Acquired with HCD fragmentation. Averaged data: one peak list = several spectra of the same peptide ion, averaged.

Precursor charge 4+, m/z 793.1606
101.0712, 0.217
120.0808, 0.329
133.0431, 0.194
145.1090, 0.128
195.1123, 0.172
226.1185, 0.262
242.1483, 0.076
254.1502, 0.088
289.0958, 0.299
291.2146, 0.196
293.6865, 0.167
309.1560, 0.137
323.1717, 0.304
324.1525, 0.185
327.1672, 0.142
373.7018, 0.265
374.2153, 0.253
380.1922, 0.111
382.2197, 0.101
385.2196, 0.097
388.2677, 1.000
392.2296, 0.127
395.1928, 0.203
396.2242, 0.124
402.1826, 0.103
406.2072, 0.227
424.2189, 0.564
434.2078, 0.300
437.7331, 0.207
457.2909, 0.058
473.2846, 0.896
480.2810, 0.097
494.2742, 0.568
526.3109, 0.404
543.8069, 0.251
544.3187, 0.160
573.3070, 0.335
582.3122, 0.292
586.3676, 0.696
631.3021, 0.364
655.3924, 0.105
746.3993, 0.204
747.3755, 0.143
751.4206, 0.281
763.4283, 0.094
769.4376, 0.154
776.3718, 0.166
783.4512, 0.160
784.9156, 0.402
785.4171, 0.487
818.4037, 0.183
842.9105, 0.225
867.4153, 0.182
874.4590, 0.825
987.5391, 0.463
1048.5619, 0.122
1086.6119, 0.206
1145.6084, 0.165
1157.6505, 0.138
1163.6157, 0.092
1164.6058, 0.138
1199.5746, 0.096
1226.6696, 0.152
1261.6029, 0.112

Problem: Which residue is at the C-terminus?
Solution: Lysine, written K.

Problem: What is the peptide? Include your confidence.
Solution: [iTRAQ4plex]-ASAVLC[Carbamidomethyl]QIVASIQPPQTPPEAPQSS[Phospho]PK[iTRAQ4plex] (confidence 0.90); alternatively [iTRAQ4plex]-ASAVLC[Carbamidomethyl]QIVASIQPPQTPPEAPQS[Phospho]SPK[iTRAQ4plex] (confidence 0.05)

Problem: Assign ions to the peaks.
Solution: 101.0712 is Q immonium, 133.0431 is C(cam) immonium, 145.1090 is whole tag, 195.1123 is internal PP, 226.1185 is internal QP, 242.1483 is internal QI, 289.0958 is internal C[Carbamidomethyl]Q, 291.2146 is y1, 309.1560 is internal PQT-H2O, 323.1717 is internal QPP, 324.1525 is internal PPE, 327.1672 is internal PQT, 374.2153 is b3, 385.2196 is y6-H3PO4 2+, 388.2677 is y2, 395.1928 is internal PPEA, 402.1826 is internal LC[Carbamidomethyl]Q, 424.2189 is internal PPQT, 434.2078 is y6 2+, 457.2909 is y3-H3PO4, 473.2846 is b4, 544.3187 is y4-H3PO4, 582.3122 is y10-H3PO4 2+, 586.3676 is b5, 631.3021 is y10 2+, 746.3993 is b6, 769.4376 is y6-H3PO4, 842.9105 is y14 2+, 867.4153 is y6, 874.4590 is b7, 987.5391 is b8, 1086.6119 is b9, 1157.6505 is b10, 1163.6157 is y10-H3PO4, 1226.6696 is b11-H2O, 1261.6029 is y10

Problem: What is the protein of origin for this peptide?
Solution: Inactive tyrosine-protein kinase PEAK1 (Peak1, Q69Z38), residues 762 to 788.

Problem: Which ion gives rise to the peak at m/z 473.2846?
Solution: At m/z 473.2846: b4, corresponding to the first 4 residues (ASAV), charge 1+.

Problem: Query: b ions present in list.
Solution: b3, b4, b5, b6, b7, b8, b9 and b10.